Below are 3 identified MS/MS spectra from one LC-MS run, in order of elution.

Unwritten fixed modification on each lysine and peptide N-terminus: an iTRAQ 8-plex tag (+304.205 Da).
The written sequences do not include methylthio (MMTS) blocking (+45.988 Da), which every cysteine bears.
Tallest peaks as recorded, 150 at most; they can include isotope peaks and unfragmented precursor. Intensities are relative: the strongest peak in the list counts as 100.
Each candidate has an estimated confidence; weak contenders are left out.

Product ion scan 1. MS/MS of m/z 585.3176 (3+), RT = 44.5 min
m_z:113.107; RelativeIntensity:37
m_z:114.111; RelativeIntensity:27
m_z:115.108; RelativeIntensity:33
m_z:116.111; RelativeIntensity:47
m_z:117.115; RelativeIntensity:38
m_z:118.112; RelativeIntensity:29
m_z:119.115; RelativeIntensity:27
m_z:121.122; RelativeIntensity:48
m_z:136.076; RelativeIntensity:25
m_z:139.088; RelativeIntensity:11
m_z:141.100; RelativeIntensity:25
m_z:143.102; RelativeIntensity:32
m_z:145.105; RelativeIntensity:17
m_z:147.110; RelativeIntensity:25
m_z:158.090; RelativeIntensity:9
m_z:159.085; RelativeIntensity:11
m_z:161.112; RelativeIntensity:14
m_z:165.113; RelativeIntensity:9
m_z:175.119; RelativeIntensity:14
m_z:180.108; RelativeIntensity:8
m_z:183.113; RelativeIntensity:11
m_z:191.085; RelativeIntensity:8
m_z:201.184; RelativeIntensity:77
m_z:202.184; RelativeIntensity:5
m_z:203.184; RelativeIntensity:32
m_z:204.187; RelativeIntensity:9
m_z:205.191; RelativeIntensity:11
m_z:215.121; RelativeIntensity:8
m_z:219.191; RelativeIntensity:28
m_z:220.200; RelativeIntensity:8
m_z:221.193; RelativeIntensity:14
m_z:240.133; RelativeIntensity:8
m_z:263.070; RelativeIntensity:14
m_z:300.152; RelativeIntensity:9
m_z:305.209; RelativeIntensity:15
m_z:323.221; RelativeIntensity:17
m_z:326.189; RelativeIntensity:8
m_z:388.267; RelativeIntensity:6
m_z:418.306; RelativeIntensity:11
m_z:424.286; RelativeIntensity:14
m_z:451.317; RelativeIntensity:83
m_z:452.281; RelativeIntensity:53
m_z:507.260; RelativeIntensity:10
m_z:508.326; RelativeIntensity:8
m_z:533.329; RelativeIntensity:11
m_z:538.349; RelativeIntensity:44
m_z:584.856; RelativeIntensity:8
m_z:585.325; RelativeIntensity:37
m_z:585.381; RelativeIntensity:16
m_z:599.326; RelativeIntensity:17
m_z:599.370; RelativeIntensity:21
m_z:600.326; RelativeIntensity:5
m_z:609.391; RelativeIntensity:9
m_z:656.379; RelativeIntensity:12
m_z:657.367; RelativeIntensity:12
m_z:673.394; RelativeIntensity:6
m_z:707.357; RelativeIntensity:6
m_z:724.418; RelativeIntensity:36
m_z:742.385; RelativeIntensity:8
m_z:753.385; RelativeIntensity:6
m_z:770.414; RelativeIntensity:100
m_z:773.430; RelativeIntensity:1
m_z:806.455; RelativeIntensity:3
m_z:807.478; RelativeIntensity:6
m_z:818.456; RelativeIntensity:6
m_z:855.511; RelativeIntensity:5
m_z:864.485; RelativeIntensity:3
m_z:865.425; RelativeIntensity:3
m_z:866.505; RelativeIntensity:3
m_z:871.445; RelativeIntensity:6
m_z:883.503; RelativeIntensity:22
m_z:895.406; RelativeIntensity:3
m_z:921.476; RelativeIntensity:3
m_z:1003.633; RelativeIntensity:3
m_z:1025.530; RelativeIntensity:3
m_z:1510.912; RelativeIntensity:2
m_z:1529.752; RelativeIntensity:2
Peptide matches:
* FFGNLM(+15.99)DASK (prob. 99%)
Bonds covered: 8 of 9
Precursor neutral mass: 1752.931 Da
Order taken from the database: F2-G3
Peak assignments:
m/z 451.317: y1
m/z 538.349: y2
m/z 609.391: y3
m/z 724.418: y4
m/z 871.445: y5
m/z 452.281: b1
m/z 656.379: b3
m/z 770.414: b4
m/z 883.503: b5
m/z 753.385: b4-NH3
m/z 424.286: a1
m/z 113.107: reporter ion
m/z 114.111: reporter ion
m/z 115.108: reporter ion
m/z 116.111: reporter ion
m/z 117.115: reporter ion
m/z 118.112: reporter ion
m/z 119.115: reporter ion
m/z 121.122: reporter ion

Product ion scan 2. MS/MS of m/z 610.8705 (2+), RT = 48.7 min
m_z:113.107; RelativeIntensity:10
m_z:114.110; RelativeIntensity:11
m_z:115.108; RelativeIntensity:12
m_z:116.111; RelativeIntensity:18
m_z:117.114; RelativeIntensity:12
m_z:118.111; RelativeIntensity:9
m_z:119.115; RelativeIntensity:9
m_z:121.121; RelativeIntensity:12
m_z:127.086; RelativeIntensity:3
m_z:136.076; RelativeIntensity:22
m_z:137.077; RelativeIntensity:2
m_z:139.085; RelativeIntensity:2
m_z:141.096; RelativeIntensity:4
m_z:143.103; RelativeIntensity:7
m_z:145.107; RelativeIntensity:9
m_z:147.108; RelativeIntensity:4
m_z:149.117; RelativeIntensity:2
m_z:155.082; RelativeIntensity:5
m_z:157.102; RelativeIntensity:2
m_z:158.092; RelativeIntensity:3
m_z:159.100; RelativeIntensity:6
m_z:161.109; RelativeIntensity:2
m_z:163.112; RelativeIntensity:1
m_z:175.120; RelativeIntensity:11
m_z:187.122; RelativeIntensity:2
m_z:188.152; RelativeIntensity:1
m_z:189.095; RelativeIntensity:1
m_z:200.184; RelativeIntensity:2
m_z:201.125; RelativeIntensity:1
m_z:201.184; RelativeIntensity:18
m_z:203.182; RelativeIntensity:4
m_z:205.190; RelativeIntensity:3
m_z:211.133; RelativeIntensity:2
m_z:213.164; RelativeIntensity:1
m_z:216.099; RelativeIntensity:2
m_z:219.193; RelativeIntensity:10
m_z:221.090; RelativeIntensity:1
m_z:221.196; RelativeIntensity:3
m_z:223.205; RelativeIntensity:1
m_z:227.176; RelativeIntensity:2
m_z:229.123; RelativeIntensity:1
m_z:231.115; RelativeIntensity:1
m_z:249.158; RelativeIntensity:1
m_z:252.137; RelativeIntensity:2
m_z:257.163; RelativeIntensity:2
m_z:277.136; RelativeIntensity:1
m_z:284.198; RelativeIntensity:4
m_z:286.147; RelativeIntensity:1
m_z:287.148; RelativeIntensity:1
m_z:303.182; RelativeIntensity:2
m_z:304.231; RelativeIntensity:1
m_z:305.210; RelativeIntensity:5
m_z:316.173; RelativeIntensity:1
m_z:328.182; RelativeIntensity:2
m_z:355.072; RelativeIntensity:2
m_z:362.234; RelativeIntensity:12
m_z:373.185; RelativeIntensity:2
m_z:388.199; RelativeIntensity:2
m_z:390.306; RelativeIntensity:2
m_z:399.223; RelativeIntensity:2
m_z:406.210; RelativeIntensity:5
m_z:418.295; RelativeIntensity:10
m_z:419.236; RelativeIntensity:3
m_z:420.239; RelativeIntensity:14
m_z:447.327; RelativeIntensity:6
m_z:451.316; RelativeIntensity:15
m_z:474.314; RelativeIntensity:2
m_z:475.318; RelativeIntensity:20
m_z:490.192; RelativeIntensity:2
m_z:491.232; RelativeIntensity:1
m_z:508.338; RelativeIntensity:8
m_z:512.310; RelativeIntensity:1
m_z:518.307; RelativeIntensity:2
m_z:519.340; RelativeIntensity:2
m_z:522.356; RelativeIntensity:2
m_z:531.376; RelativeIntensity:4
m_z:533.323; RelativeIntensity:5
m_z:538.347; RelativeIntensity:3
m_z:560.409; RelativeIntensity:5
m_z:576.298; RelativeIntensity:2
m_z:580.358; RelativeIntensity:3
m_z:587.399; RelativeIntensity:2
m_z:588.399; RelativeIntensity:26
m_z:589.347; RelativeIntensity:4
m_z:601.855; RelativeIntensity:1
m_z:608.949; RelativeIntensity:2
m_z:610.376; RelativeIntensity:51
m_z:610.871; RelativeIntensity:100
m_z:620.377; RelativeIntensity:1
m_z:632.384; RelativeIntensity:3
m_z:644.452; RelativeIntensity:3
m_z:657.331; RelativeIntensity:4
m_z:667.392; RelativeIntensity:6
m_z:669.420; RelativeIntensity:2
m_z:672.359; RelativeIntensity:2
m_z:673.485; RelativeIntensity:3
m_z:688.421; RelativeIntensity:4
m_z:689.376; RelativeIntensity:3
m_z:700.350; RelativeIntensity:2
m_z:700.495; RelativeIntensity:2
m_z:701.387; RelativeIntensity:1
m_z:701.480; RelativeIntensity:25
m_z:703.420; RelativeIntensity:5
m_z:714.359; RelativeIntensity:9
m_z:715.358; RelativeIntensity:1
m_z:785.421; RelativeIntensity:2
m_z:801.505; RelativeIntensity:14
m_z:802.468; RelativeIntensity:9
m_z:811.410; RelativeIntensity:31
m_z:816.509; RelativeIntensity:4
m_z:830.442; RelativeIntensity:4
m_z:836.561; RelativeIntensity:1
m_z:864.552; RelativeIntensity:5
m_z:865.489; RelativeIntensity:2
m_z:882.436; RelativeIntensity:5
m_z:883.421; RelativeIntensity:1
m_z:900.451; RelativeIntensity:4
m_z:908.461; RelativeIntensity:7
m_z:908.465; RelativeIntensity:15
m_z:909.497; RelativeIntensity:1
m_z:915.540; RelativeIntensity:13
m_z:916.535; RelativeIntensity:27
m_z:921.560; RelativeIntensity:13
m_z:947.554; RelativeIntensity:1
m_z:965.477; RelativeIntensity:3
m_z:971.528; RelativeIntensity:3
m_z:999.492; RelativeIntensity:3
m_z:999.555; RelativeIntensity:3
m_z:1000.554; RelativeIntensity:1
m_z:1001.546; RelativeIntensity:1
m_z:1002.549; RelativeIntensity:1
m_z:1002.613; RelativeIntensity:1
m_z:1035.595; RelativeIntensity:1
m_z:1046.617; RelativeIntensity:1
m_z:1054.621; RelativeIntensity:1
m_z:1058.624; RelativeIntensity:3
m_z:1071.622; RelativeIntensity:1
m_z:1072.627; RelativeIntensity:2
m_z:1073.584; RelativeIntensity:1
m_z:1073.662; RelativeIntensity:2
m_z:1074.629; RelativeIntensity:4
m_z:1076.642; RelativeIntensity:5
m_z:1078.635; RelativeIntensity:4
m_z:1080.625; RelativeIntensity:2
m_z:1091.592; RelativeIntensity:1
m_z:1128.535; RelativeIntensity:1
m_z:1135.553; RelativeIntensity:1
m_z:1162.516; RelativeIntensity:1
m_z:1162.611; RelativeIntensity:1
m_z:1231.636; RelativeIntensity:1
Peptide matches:
* DIVALMVR (prob. 90%)
Bonds covered: 7 of 7
Precursor neutral mass: 1219.726 Da
Order taken from the database: none
Peak assignments:
m/z 175.120: y1
m/z 518.307: y4
m/z 589.347: y5
m/z 688.421: y6
m/z 801.505: y7
m/z 420.239: b1
m/z 533.323: b2
m/z 632.384: b3
m/z 703.420: b4
m/z 816.509: b5
m/z 947.554: b6
m/z 1046.617: b7
m/z 158.092: y1-NH3
m/z 257.163: y2-NH3
m/z 388.199: y3-NH3
m/z 601.855: parent-H2O++
m/z 610.871: parent++
m/z 305.210: tag ion
m/z 113.107: reporter ion
m/z 114.110: reporter ion
m/z 115.108: reporter ion
m/z 116.111: reporter ion
m/z 117.114: reporter ion
m/z 118.111: reporter ion
m/z 119.115: reporter ion
m/z 121.121: reporter ion

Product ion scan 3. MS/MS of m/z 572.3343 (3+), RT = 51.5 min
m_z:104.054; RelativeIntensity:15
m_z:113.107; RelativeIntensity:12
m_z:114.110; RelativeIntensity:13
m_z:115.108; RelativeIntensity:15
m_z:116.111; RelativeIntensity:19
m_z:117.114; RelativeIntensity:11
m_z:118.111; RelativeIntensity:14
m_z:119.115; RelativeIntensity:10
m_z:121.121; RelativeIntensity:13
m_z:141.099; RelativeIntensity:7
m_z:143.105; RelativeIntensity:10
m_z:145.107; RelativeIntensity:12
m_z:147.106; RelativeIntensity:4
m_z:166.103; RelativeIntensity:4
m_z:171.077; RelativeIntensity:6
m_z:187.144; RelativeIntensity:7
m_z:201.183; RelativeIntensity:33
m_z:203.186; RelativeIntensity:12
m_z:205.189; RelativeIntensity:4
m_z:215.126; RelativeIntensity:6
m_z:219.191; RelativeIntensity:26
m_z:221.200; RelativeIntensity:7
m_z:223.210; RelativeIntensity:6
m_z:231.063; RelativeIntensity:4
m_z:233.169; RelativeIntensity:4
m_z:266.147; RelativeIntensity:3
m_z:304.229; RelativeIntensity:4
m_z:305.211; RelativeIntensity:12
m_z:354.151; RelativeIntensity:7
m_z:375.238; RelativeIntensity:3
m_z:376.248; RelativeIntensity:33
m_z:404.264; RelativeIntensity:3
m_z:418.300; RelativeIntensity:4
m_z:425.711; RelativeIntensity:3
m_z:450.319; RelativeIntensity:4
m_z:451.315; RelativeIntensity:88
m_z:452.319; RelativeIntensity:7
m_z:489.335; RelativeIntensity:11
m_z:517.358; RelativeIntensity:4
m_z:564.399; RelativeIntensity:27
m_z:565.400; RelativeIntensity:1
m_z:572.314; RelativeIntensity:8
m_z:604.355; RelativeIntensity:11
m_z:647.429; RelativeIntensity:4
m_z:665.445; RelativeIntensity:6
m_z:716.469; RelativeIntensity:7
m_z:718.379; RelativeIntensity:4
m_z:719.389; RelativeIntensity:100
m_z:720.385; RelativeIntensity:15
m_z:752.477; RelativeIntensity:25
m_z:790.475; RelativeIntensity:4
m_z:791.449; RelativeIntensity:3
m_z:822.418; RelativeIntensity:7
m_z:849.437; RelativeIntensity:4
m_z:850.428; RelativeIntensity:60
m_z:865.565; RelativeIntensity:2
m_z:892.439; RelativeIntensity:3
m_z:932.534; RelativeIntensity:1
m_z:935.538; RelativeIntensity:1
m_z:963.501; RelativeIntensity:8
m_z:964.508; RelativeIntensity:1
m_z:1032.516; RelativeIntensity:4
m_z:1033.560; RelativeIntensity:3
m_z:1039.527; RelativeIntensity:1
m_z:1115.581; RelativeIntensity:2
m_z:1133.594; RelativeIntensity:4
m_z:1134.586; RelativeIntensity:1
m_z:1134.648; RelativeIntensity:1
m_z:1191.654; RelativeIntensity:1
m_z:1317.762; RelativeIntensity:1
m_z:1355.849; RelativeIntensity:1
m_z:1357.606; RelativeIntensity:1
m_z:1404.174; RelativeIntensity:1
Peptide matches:
* ALDDMISTLK (prob. 99%)
Bonds covered: 9 of 9
Precursor neutral mass: 1713.981 Da
Order taken from the database: none
Peak assignments:
m/z 451.315: y1
m/z 564.399: y2
m/z 665.445: y3
m/z 752.477: y4
m/z 865.565: y5
m/z 376.248: b1
m/z 489.335: b2
m/z 604.355: b3
m/z 719.389: b4
m/z 850.428: b5
m/z 963.501: b6
m/z 647.429: y3-H2O
m/z 1032.516: b7-H2O
m/z 1133.594: b8-H2O
m/z 104.054: M immonium
m/z 305.211: tag ion
m/z 113.107: reporter ion
m/z 114.110: reporter ion
m/z 115.108: reporter ion
m/z 116.111: reporter ion
m/z 117.114: reporter ion
m/z 118.111: reporter ion
m/z 119.115: reporter ion
m/z 121.121: reporter ion
m/z 452.319: y1 isotope
m/z 565.400: y2 isotope
m/z 964.508: b6 isotope

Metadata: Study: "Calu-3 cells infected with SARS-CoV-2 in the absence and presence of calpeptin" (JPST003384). Sample species: Homo sapiens. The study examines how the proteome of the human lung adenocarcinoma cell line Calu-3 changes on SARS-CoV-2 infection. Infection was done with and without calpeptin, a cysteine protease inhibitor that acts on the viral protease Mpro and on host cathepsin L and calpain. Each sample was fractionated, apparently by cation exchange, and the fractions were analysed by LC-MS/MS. Conditions of this sample: strain: Calu-3; material: cells. Cleaved with trypsin. Tandem mass spectra were obtained on TripleTOF 5600.